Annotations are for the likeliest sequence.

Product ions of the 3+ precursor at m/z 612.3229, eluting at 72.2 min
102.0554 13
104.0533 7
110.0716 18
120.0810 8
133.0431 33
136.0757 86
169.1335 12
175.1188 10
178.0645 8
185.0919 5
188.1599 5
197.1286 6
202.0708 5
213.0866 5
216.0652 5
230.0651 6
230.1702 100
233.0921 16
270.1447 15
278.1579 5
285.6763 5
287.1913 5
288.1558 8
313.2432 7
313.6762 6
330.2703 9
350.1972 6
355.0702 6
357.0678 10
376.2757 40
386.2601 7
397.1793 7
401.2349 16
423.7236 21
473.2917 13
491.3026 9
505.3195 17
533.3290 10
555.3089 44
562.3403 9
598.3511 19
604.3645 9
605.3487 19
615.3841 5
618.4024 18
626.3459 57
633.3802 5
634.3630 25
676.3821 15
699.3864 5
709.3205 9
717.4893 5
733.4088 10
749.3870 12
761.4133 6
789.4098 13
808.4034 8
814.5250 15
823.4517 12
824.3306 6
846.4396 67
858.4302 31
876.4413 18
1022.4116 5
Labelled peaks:
* 634.3630 = y3
* 749.3870 = y4
* 846.4396 = y5
* 423.7236 = y5^2
* 287.1913 = b1
* 401.2349 = b3
* 555.3089 = b5
* 626.3459 = b6
* 789.4098 = b7
* 876.4413 = b8
* 858.4302 = b8-18
* 598.3511 = a6
* 761.4133 = a7
* 699.3864 = internal PDK(+229.16)E
* 102.0554 = immonium E
* 136.0757 = immonium Y
* 230.1702 = whole tag
Best match: (+229.16)-GGGPGAYSIPDK(+229.16)EE
Match confidence: 0.98
Molecular formula: C75[13C]8H129N17[15N]2O27 | Monoisotopic mass: 1833.9514 Da | Intensity explained: 53% | Peptide ends: one end was not made by the enzyme | Order not fixed by the main ion series: P4-G5, K12-E14

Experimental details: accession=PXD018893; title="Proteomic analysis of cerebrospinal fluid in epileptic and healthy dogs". The origin of the sample is Canis lupus familiaris. The sample: material: cerebrospinal fluid. Proteins were digested with trypsin. Data were collected on Q Exactive Plus.